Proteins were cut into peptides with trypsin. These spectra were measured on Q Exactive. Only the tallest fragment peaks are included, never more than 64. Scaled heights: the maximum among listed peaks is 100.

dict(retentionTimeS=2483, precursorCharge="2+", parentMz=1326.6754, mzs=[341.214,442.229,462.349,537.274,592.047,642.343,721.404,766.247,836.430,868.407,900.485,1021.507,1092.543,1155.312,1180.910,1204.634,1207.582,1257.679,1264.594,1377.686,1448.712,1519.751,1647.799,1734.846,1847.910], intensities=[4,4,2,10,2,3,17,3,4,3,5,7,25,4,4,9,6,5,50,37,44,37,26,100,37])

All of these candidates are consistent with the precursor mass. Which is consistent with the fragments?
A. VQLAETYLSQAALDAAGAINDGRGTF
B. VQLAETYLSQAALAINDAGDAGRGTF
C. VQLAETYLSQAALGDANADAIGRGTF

C fits best. The number of matched b and y ions is 11 for A, 11 for B and 16 for C.

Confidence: 0.99
Annotation:
* 341.214 = b(3)+
* 442.229 = int QLAE
* 537.274 = y(5)+
* 642.343 = b(6)+
* 721.404 = y(7)+
* 836.430 = y(8)+
* 900.485 = b(8)-H2O+
* 1021.507 = y(10)+
* 1092.543 = y(11)+
* 1204.634 = b(11)+
* 1207.582 = y(12)+
* 1264.594 = y(13)+
* 1377.686 = y(14)+
* 1448.712 = y(15)+
* 1519.751 = y(16)+
* 1647.799 = y(17)+
* 1734.846 = y(18)+
* 1847.910 = y(19)+